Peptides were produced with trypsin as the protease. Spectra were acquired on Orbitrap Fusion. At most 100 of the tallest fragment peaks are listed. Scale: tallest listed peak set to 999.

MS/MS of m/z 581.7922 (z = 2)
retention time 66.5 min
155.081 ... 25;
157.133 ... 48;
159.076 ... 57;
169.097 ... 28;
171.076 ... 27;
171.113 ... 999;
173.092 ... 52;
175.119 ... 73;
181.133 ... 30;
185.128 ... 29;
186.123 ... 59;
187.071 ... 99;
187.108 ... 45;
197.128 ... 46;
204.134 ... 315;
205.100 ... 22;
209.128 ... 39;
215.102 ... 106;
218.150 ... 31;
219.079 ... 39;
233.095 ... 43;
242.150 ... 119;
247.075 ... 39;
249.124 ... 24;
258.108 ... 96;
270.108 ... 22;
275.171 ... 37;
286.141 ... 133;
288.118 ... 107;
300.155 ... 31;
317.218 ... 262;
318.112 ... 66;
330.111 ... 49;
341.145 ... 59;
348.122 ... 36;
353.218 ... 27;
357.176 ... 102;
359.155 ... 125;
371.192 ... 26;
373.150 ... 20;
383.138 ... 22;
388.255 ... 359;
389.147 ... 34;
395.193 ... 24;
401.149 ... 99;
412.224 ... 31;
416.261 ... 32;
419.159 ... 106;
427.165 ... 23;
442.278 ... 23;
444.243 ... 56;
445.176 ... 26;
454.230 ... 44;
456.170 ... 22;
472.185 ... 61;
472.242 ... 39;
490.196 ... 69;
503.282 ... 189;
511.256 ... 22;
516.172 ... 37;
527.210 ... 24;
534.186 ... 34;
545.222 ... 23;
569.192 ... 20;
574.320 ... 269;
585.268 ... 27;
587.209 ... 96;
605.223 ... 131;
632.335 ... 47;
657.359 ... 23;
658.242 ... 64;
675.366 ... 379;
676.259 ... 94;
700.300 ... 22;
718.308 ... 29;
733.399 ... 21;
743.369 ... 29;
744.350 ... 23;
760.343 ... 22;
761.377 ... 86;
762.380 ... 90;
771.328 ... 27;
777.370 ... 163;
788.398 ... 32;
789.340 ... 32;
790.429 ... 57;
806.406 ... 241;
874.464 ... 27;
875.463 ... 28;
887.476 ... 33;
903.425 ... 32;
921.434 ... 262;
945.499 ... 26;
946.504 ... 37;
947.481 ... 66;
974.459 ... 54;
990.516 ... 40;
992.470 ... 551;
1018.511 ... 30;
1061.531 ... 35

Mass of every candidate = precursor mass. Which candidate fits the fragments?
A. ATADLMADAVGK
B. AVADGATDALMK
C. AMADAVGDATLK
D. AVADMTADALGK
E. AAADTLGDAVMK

Pick D, AVADMTADALGK. Compare the matched b and y ions: 5 for A, 6 for B, 1 for C, 12 for D and 1 for E.

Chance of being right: 99%
Peak assignments:
155.081  int(TA-H2O)
157.133  int(AL-CO)
159.076  int(AD-CO)
171.113  b2
173.092  int(TA)
185.128  int(AL)
186.123  y2-H2O
187.071  int(AD)
187.108  y2-NH3
204.134  y2
205.100  int(MT-CO)
219.079  int(DM-CO)
233.095  int(MT)
242.150  b3
247.075  int(DM)
258.108  int(ADA)
270.108  int(TAD-H2O)
288.118  int(TAD)
300.155  int(DAL)
317.218  y3
318.112  int(ADM)
330.111  int(DMT-H2O)
348.122  int(DMT)
357.176  b4
359.155  int(TADA)
371.192  int(ADAL)
388.255  y4
395.193  y8-NH3++
419.159  int(ADMT)
503.282  y5
574.320  y6
657.359  y7-H2O
675.366  y7
788.398  y8-H2O
806.406  y8
903.425  y9-H2O
921.434  y9
974.459  y10-H2O
992.470  y10
Likely also present: VDAIESELQR/2 at m/z 580.30, with y1 175.119, b2 215.102, b3 286.141, y3 416.261, y5 632.335, y6 761.377, y7 874.464, y8 945.499